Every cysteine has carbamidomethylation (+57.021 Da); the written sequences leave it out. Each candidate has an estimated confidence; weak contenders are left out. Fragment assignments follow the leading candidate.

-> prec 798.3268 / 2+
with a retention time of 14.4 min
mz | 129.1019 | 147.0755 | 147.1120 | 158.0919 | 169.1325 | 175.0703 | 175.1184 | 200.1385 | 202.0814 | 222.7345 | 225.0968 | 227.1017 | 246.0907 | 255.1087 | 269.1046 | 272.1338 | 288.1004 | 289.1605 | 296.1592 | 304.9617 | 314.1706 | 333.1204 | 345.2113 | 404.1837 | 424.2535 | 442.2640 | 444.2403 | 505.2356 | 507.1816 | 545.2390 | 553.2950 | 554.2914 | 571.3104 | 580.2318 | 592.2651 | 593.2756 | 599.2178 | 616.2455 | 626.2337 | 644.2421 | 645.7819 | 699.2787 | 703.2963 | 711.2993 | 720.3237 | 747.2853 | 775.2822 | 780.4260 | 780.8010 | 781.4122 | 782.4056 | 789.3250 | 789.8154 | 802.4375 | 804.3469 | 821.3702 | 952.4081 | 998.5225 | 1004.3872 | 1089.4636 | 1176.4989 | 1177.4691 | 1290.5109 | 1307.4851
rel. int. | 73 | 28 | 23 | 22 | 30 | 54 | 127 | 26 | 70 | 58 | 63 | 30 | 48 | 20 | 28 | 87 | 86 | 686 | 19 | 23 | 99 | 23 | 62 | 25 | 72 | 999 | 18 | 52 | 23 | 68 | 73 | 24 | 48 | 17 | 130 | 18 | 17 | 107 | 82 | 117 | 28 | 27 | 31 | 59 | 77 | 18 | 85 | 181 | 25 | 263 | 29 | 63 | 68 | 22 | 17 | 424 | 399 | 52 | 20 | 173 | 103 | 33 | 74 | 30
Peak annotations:
y1+ +R 175.1184
y2+ +N 289.1605
y3+ +D 404.1837
y4+ +T 505.2356
y5+ +S 592.2651
y6+ +Q 720.3237
y7+ +T 821.3702
y8+ +M 952.4081
y9+ +H 1089.4636
y9++ 545.2390
y10+ +S 1176.4989
y11++ +N 645.7819
y12++ +M 711.2993
b2+ +SS 175.0703
b5+ +MNS 507.1816
b6+ +H 644.2421
b7+ +M 775.2822
b9+ +TQ 1004.3872
b12+ +STD 1307.4851
y1-NH3+ 158.0919
y2-NH3+ 272.1338
y6-NH3+ 703.2963
y7-NH3+ 804.3469
y10-NH3++ 580.2318
b3-H2O+ 288.1004
b6-H2O+ 626.2337
a2+ 147.0755
a6+ 616.2455
a7+ 747.2853
prec-H2O++ 789.3250
prec-NH3++ 789.8154
int NS 202.0814
int SH 225.0968
int MN 246.0907
int HM 269.1046
int SMN 333.1204
Hits:
1. SSMNSHMTQSTDNR (99%)
Precursor mass error: -4.6 ppm | Backbone bonds with an ion: 12 of 13 | Neutral mass: 1594.639 Da

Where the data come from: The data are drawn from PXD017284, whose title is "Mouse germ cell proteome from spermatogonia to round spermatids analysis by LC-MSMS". The origin of the sample is Mus musculus. Sample details: material: male germ cells; fraction: fraction 1. For digestion, trypsin was used. Instrument and fragmentation method: Q Exactive HF, HCD.